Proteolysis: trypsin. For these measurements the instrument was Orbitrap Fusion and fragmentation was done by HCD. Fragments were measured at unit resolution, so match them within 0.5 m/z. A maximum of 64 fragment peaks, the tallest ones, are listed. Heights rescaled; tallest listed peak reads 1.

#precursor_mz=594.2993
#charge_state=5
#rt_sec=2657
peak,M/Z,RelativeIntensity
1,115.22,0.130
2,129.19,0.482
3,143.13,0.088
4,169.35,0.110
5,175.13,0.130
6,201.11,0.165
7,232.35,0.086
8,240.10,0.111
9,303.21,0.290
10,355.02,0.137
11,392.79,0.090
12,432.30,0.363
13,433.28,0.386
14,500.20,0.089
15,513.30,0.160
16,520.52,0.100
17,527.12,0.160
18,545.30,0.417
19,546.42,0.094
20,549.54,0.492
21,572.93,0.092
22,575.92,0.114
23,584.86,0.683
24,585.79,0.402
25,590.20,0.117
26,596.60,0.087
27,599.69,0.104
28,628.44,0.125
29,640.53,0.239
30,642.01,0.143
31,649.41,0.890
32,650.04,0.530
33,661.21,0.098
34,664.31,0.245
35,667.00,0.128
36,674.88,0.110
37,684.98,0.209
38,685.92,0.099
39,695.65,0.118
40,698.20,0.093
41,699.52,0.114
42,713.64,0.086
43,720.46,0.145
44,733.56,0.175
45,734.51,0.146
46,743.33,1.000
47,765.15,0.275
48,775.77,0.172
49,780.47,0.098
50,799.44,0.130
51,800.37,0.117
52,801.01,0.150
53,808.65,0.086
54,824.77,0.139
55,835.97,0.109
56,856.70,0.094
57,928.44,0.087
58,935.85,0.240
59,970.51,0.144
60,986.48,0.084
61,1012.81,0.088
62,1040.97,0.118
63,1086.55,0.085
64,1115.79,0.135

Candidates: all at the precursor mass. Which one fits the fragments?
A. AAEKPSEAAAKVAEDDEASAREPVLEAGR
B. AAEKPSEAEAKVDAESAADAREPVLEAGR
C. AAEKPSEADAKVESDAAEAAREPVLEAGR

C, namely AAEKPSEADAKVESDAAEAAREPVLEAGR.

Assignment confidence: almost certain
Explained peaks: 115.22: a(2), 143.13: b(2), 175.13: y(1), 232.35: y(2), 303.21: y(3), 392.79: b(8)^2+, 432.30: y(4), 545.30: y(5), 546.42: y(5) 13C, 549.54: y(10)^2+, 584.86: y(11)^2+, 599.69: b(12)^2+, 649.41: y(12)^2+, 667.00: y(19)^3+, 720.46: y(14)^2+, 743.33: b(22)^3+, 765.15: b(15)^2+, 808.65: b(24)^3+, 824.77: y(24)^3+, 835.97: b(17)^2+, 935.85: y(18)^2+ or b(19)^2+, 970.51: b(10)